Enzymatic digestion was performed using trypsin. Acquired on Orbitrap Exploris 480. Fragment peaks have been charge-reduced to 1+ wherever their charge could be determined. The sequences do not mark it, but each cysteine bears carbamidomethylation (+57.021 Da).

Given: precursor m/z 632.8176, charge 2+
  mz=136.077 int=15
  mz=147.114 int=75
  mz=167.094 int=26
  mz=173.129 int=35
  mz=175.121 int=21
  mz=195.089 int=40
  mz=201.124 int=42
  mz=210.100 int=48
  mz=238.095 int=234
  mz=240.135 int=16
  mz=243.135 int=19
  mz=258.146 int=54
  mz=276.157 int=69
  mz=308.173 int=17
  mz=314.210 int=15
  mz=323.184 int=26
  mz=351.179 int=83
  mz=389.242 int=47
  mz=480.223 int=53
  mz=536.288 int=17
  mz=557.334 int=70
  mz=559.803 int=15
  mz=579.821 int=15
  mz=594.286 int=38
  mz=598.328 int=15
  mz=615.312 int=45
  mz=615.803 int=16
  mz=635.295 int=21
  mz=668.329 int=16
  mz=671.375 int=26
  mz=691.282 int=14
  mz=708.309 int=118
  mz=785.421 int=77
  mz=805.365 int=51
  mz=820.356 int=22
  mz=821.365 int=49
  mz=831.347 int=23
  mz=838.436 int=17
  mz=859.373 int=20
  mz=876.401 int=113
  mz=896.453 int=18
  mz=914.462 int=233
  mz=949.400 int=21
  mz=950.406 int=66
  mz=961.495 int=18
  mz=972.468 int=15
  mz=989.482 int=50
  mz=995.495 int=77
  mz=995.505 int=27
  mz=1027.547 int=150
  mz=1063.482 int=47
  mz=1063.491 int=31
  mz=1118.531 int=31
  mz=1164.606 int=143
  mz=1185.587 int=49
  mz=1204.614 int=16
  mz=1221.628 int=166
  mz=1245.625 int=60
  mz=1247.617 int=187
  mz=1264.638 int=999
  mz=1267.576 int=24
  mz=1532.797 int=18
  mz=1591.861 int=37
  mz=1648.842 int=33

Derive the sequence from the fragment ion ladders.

For the precursor at m/z 632.8176 in charge state 2+, the neutral mass is 1263.621 Da.

y series, reading in from the C-terminus, initial value water plus a proton (19.018):
y1 147.114: +128.096 = K
y2 276.157: +129.043 = E
y3 389.242: +113.085 = L/I
y5 557.334: +168.092 = a gap (could be A + P, in either order)
y6 671.375: +114.041 = N
y7 785.421: +114.046 = N
y8 914.462: +129.041 = E
y9 1027.547: +113.085 = L/I
y10 1164.606: +137.059 = H
The gap from the last y ion to the whole peptide (MH+) is 100.02, which corresponds to G with the terminal +43.01

From a start of one proton (1.007), the b ions read from the N-terminal end:
b(n) 238.095: +237.088 = residues not identified by this step
b(n) 351.179: +113.084 = L/I
b(n) 480.223: +129.044 = E
b(n) 708.309: +228.086 = a gap (could be M + P, or N + N, in either order)
b(n) 805.365: +97.056 = P
b(n) 876.401: +71.036 = A
b(n) 989.482: +113.081 = L/I
b(n) 1118.531: +129.049 = E
The whole peptide (MH+ - H2O) lies 128.09 above the last b ion, matching K

For the matched peptide, (+43.01)-GHLENNPALEK, the calculated mass is 1263.621 Da. The mass differences alone cannot distinguish L from I.

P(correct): 85%
Identified fragments:
147.114 → y1
210.100 → a2
238.095 → b2
243.135 → internal LE
258.146 → y2-18
276.157 → y2
323.184 → a3
351.179 → b3
389.242 → y3
480.223 → b4
557.334 → y5
671.375 → y6
691.282 → b6-17
708.309 → b6
785.421 → y7
805.365 → b7
859.373 → b8-17
876.401 → b8
896.453 → y8-18
914.462 → y8
961.495 → a9
989.482 → b9
1027.547 → y9
1118.531 → b10
1164.606 → y10
1264.638 → p